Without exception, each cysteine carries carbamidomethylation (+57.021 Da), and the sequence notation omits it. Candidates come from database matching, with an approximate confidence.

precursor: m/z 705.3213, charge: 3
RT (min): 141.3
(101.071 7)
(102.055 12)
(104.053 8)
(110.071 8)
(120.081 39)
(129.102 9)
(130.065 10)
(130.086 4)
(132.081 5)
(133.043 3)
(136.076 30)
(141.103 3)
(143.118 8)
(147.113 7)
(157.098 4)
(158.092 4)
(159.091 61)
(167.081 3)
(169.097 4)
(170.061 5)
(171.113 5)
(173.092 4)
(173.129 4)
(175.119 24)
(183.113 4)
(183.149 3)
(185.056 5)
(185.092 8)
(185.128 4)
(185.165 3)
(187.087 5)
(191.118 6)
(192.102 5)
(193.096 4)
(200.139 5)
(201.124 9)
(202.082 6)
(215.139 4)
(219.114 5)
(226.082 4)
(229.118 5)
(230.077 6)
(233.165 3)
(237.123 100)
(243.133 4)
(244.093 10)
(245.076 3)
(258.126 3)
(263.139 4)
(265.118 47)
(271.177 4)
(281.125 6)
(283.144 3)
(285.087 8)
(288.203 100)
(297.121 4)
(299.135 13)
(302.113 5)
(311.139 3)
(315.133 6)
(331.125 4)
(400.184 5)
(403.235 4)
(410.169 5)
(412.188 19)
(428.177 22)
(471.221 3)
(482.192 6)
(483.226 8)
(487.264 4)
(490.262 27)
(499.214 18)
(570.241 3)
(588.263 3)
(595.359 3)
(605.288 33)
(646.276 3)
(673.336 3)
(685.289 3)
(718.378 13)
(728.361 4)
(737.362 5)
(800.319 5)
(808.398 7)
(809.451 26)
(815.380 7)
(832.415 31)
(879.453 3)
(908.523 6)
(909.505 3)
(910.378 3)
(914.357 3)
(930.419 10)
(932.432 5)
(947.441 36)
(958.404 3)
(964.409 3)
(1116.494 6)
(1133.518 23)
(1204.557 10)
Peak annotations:
175.119 y1 +R
288.203 y2 +I
490.262 y4 +SD
605.288 y5 +D
718.378 y6 +L
832.415 y7 +N
947.441 y8 +D
1133.518 y9 +W
1204.557 y10 +A
265.118 b2 +TY
412.188 b3 +F
483.226 b4 +A
158.092 y1-NH3
271.177 y2-NH3
588.263 y5-NH3
930.419 y8-NH3
1116.494 y9-NH3
964.409 b9-NH3
237.123 a2
141.103 int AP-CO
157.098 int PS-CO
167.081 int PS-H2O
169.097 int AP
185.092 int PS
191.118 int FA-CO
201.124 int LD-CO
202.082 int SN
219.114 int FA
226.082 int NE-H2O
229.118 int LD
230.077 int DN
244.093 int NE
281.125 int PSN-H2O
283.144 int YF-CO
299.135 int PSN
302.113 int WD
311.139 int YF
331.125 int SNE
428.177 int PSNE
499.214 int PSNEA
685.289 int PSNEAW
102.055 immonium E
120.081 immonium F
136.076 immonium Y
159.091 immonium W
ID: TYFAPSNEAWDNLDSDIR
Estimated confidence: high, 99%
Other possibilities: nothing close
Calculated monoisotopic mass: 2112.9389 Da
Protein: Periostin (POSTN, Q15063)
Residues: 133-150
Precursor neutral mass: 2112.942 Da

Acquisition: Species sampled: Homo sapiens. Conditions of this sample: material: breast tumour tissue (FFPE) spiked with super-SILAC mix. Fragmentation: HCD.